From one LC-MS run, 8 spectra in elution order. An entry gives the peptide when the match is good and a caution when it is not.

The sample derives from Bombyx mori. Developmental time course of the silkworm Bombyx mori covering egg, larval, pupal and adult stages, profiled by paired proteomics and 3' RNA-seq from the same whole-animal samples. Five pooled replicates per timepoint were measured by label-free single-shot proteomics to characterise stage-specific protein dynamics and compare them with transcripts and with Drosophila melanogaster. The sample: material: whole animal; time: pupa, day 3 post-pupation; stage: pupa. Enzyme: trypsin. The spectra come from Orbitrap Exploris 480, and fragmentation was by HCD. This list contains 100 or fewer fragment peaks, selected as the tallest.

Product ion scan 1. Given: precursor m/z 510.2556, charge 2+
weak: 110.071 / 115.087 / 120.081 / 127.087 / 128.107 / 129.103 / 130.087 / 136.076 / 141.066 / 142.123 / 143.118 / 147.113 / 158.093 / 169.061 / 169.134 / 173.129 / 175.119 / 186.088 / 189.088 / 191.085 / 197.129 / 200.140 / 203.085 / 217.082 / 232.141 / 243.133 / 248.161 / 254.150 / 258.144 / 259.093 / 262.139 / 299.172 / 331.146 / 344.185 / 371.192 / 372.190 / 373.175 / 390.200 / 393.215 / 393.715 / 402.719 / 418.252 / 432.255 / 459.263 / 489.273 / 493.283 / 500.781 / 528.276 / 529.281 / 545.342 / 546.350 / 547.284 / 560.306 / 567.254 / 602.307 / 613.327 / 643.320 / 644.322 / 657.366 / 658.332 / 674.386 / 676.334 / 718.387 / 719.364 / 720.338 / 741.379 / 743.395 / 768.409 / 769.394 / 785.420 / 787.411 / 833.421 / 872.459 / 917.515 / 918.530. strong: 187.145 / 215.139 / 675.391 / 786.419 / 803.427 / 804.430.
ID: ANIC(+57.02)AVQDK selected as M+1 (prob. 0.90)
Fragment matches:
129.103 → y1-H2O
186.088 → b2
720.338 → y6
147.113 → y1
130.087 → y1-NH3
560.306 → y5
169.061 → b2-NH3
372.190 → y3-H2O
833.421 → y7
390.200 → y3
373.175 → y3-NH3
262.139 → y2
158.093 → a2
299.172 → b3
489.273 → y4

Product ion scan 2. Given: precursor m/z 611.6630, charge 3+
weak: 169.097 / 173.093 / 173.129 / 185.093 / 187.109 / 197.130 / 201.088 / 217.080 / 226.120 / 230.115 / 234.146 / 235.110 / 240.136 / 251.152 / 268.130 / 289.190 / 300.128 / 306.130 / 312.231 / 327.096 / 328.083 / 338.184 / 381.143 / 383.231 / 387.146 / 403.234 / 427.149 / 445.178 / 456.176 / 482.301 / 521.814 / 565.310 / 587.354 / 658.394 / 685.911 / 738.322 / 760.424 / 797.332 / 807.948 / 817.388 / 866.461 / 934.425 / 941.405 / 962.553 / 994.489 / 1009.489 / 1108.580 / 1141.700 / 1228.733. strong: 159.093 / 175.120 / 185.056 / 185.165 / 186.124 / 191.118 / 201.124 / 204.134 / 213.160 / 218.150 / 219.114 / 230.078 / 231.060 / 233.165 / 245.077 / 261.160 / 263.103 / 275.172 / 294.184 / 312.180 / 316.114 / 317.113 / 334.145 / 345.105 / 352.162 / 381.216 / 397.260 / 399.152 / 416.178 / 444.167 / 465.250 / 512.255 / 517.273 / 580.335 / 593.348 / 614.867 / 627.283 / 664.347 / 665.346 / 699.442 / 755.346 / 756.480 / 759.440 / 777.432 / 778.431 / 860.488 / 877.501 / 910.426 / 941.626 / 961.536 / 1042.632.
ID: AFDEAASVTGK(+57.02)PTALVAK (prob. 0.30); or AFDEAASVTGKPTALVAK(+57.02) (prob. 0.05)
Positional isomers that this scan does not fully resolve.
Fragment matches (best match):
191.118 → a2
201.124 → y2-NH3
316.114 → DEA internal
219.114 → b2
699.442 → y7
1042.632 → y10
218.150 → y2
334.145 → b3
614.867 → y12++
383.231 → PTAL internal
521.814 → y10++
445.178 → b4-H2O
685.911 → y14++
807.948 → y16++
1141.700 → y11
1228.733 → y12
230.115 → AAS internal
482.301 → PTALV internal

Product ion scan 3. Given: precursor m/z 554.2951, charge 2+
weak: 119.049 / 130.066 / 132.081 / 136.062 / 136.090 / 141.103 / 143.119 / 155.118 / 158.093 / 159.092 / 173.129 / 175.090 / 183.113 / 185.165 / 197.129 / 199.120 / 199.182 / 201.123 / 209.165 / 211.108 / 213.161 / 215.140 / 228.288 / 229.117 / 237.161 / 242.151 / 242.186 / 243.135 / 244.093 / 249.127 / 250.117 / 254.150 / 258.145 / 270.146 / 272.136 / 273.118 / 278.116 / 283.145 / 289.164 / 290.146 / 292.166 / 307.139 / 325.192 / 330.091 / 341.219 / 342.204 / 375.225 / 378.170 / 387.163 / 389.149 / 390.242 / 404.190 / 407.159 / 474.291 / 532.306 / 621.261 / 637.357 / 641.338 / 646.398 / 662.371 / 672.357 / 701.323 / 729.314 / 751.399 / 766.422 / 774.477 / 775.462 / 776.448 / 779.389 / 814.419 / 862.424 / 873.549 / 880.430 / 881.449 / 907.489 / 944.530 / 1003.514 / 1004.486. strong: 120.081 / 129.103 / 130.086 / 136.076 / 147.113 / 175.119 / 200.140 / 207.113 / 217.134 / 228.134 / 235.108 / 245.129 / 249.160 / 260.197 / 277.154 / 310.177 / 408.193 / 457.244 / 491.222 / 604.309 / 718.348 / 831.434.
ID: YLINISNN(+0.98)R (prob. 0.80); or YLINISN(+0.98)NR (prob. 0.15)
Positional isomers that this scan does not fully resolve.
Fragment matches (best match):
136.076 → imm(Y)
249.160 → a2
718.348 → y6
831.434 → y7
277.154 → b2
491.222 → y4
175.119 → y1
604.309 → y5
701.323 → y6-NH3
290.146 → y2
272.136 → y2-H2O
404.190 → y3
158.093 → y1-NH3
341.219 → LIN internal
387.163 → y3-NH3
273.118 → y2-NH3
390.242 → b3

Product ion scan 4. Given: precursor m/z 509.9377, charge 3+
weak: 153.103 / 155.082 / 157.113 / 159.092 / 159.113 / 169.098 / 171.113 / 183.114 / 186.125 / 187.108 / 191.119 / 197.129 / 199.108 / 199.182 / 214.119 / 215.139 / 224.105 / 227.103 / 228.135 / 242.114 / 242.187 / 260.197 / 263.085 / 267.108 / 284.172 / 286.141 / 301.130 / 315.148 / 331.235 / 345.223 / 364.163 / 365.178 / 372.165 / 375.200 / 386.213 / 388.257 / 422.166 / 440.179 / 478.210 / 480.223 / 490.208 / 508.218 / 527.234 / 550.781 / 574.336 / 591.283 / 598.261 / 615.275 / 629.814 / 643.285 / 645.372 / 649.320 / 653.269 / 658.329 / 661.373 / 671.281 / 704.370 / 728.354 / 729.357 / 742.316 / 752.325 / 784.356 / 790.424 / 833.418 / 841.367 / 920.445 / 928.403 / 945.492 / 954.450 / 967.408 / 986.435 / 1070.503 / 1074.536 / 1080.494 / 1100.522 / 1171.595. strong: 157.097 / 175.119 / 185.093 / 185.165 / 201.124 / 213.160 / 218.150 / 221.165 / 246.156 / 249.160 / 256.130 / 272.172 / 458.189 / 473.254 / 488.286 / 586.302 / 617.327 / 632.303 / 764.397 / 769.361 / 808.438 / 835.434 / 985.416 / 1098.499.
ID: VIGSPEHYAWGIKA (prob. 0.99)
Peptide ends: one end was not made by the enzyme
Fragment matches:
185.165 → a2
218.150 → y2
586.302 → y10++
201.124 → y2-NH3
213.160 → b2
808.438 → y7
473.254 → y8++
945.492 → y8
574.336 → y5
658.329 → y12++
645.372 → y6
364.163 → PEH internal
159.092 → imm(W)
388.257 → y4
598.261 → PEHYA internal
1074.536 → y9
478.210 → YAWG internal
224.105 → GSP-H2O internal
242.114 → GSP internal
242.187 → a3
649.320 → y12-H2O++
1171.595 → y10
315.148 → AWG internal
331.235 → y3
372.165 → HYA internal
629.814 → y11++

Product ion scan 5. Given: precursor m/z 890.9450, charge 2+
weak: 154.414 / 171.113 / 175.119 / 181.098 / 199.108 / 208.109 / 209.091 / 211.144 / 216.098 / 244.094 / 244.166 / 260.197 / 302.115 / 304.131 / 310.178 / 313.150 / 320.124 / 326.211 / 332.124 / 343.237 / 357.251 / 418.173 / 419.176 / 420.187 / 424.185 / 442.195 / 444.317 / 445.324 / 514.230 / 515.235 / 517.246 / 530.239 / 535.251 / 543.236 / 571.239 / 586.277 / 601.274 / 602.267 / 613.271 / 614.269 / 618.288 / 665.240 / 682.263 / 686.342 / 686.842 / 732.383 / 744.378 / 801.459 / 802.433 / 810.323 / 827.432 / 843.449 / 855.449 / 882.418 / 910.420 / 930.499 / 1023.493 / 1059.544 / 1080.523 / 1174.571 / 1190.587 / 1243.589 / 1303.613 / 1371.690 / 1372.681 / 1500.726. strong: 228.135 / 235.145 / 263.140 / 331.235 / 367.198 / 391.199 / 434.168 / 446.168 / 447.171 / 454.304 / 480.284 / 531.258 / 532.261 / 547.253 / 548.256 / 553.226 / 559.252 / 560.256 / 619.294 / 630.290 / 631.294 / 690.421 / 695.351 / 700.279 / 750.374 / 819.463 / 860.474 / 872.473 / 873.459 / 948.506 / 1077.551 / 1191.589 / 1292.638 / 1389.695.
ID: YVQPTNEEEPLLGYK selected as M+1 (prob. 0.99)
Fragment matches:
235.145 → a2
1389.695 → y12
690.421 → y6
263.140 → b2
750.374 → y13-H2O++
367.198 → y3
391.199 → b3
1191.589 → y10
948.506 → y8
819.463 → y7
695.351 → y12++
1292.638 → y11
480.284 → y4
700.279 → PTNEEE internal
1077.551 → y9
228.135 → VQ internal
1500.726 → y13-NH3
171.113 → LG internal
310.178 → y2
442.195 → PTNE internal
1372.681 → y12-H2O 13C
199.108 → PT internal
1371.690 → y12-H2O
571.239 → PTNEE internal
181.098 → PT-H2O internal
801.459 → y7-H2O
216.098 → TN internal
313.150 → PTN internal
211.144 → PL internal
930.499 → y8-H2O
802.433 → y7-NH3
686.842 → y12-NH3++
1174.571 → y10-NH3
244.094 → NE internal
1059.544 → y9-H2O
686.342 → y12-H2O++

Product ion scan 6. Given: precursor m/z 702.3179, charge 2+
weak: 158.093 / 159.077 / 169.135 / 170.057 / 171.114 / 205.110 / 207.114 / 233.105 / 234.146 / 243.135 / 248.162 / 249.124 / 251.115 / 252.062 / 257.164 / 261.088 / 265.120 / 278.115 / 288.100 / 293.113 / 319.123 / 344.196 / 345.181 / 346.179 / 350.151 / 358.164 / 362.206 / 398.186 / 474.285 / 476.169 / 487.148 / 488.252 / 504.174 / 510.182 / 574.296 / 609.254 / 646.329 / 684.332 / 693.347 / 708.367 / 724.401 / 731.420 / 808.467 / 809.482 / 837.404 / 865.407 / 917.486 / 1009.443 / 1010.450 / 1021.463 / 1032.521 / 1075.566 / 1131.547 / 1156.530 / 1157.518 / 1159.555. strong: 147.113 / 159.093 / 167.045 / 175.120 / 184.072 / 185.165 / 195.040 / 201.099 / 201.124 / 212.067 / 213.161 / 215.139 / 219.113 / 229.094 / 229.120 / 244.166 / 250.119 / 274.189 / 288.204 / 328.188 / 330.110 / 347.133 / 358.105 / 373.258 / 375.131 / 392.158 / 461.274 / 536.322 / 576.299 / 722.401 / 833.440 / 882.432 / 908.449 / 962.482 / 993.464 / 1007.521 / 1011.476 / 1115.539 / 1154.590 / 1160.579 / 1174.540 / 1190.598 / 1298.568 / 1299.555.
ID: NNYEC(+57.02)WYVVR selected as M+1 (prob. 0.99)
Fragment matches:
1011.476 → y7
882.432 → y6
175.120 → y1
229.094 → b2
1174.540 → y8
212.067 → b2-NH3
722.401 → y5
536.322 → y4
373.258 → y3
274.189 → y2
375.131 → b3-NH3
392.158 → b3
993.464 → y7-H2O
159.093 → imm(W)
201.099 → a2
250.119 → NY-CO internal
362.206 → YVV internal
158.093 → y1-NH3
257.164 → y2-NH3
510.182 → C(+57.02)WY internal
293.113 → YE internal
504.174 → b4-NH3
265.120 → YE-CO internal
1157.518 → y8-NH3
278.115 → NY internal
865.407 → y6-NH3
350.151 → WY internal
609.254 → C(+57.02)WYV internal
1156.530 → y8-H2O

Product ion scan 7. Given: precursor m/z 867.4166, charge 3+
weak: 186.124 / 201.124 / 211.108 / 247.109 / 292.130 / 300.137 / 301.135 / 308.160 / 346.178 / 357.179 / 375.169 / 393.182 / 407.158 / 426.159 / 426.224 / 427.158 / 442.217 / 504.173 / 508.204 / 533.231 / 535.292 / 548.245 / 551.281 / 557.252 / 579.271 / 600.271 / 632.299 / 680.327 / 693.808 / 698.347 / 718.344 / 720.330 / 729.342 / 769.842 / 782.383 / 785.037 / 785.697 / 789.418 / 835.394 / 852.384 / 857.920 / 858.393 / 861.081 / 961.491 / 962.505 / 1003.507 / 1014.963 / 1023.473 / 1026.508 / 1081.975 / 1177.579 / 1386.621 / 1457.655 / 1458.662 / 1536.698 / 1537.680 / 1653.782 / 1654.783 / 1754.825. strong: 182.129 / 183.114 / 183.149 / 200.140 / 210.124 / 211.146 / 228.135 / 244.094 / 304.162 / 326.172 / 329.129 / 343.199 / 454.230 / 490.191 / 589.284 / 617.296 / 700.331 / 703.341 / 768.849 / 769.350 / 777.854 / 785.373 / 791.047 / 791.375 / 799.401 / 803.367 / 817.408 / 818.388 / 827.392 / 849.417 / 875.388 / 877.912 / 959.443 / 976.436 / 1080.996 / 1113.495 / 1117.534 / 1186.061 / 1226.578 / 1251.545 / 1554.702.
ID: QVPLDQYTVPAC(+57.02)LHTGDAVNDER selected as M+2 (prob. 0.99)
Fragment matches:
200.140 → a2
777.854 → y14++
1554.702 → y14
304.162 → y2
326.172 → PLD internal
183.149 → PL-CO internal
183.114 → TV-H2O internal
976.436 → y9
454.230 → PLDQ internal
1113.495 → y10
875.388 → y8
703.341 → y6
228.135 → b2
211.146 → PL internal
244.094 → DQ internal
210.124 → b2-H2O
877.912 → y16++
827.392 → y15++
617.296 → PLDQY internal
959.443 → y17++
769.350 → y14-H2O++ 13C
1186.061 → y21++
818.388 → y15-H2O++
1080.996 → y19++
768.849 → y14-H2O++
329.129 → PAC(+57.02) internal
1226.578 → y11
718.344 → PLDQYT internal
1014.963 → y18-NH3++
533.231 → y4
442.217 → PAC(+57.02)L internal
1023.473 → y18++
579.271 → PAC(+57.02)LH internal
1537.680 → y14-NH3
1386.621 → y12
1754.825 → y16
557.252 → y10++
693.808 → y12++
357.179 → LDQ internal
508.204 → DQYT internal
535.292 → b5-H2O
308.160 → b3-NH3
407.158 → DQY internal
211.108 → b2-NH3
548.245 → y10-H2O++
1654.783 → y15 13C
1458.662 → y13 13C
1457.655 → y13
201.124 → TV internal
1653.782 → y15
1536.698 → y14-H2O
632.299 → y5
861.081 → parent-NH3+++
292.130 → QY internal
720.330 → y13-H2O++

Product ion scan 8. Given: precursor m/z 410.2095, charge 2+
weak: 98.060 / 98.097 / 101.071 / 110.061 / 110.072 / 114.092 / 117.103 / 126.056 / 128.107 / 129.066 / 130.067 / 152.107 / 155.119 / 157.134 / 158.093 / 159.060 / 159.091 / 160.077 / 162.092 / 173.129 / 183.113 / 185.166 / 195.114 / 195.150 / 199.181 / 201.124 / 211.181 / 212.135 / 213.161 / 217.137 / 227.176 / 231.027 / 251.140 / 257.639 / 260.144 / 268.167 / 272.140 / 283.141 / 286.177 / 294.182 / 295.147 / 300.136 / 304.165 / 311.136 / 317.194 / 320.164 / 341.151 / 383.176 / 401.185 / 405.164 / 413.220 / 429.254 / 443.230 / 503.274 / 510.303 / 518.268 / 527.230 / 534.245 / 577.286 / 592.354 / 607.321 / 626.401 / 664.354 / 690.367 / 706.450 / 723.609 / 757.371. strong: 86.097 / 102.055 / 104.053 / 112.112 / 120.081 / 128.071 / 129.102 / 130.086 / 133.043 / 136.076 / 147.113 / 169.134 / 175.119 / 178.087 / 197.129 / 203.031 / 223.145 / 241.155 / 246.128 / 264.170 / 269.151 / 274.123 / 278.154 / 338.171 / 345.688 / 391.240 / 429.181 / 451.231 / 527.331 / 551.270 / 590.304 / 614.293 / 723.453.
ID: MPAELMK (prob. 0.75)
Fragment matches:
86.097 → imm(L/I)
147.113 → y1
278.154 → y2
130.086 → y1-NH3
129.102 → y1-H2O
429.181 → b4
104.053 → imm(M)
391.240 → y3
102.055 → imm(E)
401.185 → a4
260.144 → y2-H2O
300.136 → b3
272.140 → a3